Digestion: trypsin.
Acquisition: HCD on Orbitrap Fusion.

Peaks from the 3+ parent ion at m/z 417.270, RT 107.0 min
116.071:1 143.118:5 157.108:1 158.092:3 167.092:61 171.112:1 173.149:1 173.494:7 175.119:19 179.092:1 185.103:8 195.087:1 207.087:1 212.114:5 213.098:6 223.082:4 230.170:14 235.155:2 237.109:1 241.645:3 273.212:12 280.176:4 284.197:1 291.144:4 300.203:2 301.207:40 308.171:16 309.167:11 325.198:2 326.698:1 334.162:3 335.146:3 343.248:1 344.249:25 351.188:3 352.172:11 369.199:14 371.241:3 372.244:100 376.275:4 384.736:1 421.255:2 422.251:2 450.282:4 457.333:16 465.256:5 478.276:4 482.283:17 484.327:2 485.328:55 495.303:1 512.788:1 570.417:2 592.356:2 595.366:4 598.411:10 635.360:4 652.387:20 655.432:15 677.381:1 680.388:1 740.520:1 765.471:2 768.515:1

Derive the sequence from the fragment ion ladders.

The precursor is at m/z 417.270, its charge is 3+, and its neutral mass is 1248.788 Da.

The y series goes from the C-terminus, and its starting value is water plus a proton (19.018):
y1 175.119: +156.101 = R
y2 369.199: +194.080 = H(+57.02)
y3 482.283: +113.084 = L/I
y4 595.366: +113.083 = L/I
y5 652.387: +57.021 = G
y6 765.471: +113.084 = L/I
Going from the last y ion to the whole peptide (MH+): 484.32 = tentatively R + V, after taking off the terminal +229.16, order unknown

b series | from N-terminus | start H+ (1.007):
b1 301.207: +300.200 = A with the terminal +229.16
b2 372.244: +71.037 = A
b3 485.328: +113.084 = L/I
b4 598.411: +113.083 = L/I
b5 655.432: +57.021 = G
b6 768.515: +113.083 = L/I
Spacing between the final b ion and MH+ minus water: 463.27 = a gap, left open

The matched peptide reads [+229.1629]-AALLGLLH[+57.0215]R and has a calculated mass of 1248.787 Da. Telling L from I takes more than these masses.

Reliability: probable, 90%
Fragment ions:
143.12 internal LG-CO
157.11 y(1)-H2O
158.09 y(1)-NH3
171.11 internal LG
175.12 y(1)
185.10 y(2)++
230.17 whole tag
241.65 y(3)++
273.21 a(1)
280.18 internal LH[+57.0215]-CO
284.20 internal LLG
301.21 b(1)
308.17 internal LH[+57.0215]
326.70 y(5)++
344.25 a(2)
351.19 y(2)-H2O
352.17 y(2)-NH3
369.20 y(2)
372.24 b(2)
421.26 internal LLH[+57.0215]
457.33 a(3)
465.26 y(3)-NH3
478.28 internal GLLH[+57.0215]
482.28 y(3)
485.33 b(3)
570.42 a(4)
595.37 y(4)
598.41 b(4)
635.36 y(5)-NH3
652.39 y(5)
655.43 b(5)
740.52 a(6)
765.47 y(6)
768.52 b(6)